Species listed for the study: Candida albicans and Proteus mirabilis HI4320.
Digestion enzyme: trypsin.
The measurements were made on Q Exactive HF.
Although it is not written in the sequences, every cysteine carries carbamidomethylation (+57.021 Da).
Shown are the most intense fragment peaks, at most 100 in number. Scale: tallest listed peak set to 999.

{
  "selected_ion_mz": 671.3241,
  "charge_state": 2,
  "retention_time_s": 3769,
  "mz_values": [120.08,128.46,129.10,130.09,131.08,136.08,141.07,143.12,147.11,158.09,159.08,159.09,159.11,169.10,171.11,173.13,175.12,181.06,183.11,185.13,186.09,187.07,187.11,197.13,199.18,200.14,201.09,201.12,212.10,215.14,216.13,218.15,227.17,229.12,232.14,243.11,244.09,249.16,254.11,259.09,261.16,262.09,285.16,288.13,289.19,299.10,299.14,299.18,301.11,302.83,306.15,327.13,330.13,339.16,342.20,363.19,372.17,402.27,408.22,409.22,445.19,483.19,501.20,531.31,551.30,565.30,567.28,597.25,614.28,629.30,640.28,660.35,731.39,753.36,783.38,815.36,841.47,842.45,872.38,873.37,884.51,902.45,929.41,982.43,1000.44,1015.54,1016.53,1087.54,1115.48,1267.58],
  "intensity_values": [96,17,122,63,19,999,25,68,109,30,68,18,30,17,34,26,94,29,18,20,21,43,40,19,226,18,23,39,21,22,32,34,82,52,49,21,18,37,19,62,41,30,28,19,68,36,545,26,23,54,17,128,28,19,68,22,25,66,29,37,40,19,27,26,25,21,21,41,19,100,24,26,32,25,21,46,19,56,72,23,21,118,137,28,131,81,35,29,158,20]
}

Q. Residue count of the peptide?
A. Residue count: 13.

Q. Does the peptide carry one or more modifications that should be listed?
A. Nope.

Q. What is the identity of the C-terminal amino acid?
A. R, arginine.

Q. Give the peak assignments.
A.
y1 175.12
y3 409.22
y5 629.30
y7 815.36
y8 872.38
y9 929.41
y10 1000.44
y11 1115.48
b2 227.17
b3 342.20
y1-NH3 158.09
y10-H2O 982.43
a2 199.18
DA-CO internal 159.08
AGG internal 186.09
DA internal 187.07
LD-CO internal 201.12
LD internal 229.12
AGGG internal 243.11
DAG internal 244.09
DAGG internal 301.11
Imm-F 120.08
Imm-Y 136.08

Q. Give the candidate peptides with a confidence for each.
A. {"ILDAGGGEGYFSR": "99%"}
Probably mixed in: YYLGNAEEIAAK/2 at m/z 671.34, with y1 147.11, y2 218.15, y3 289.19, b2 327.13, y4 402.27, y5 531.31, y6 660.35, y9 902.45, y10 1015.54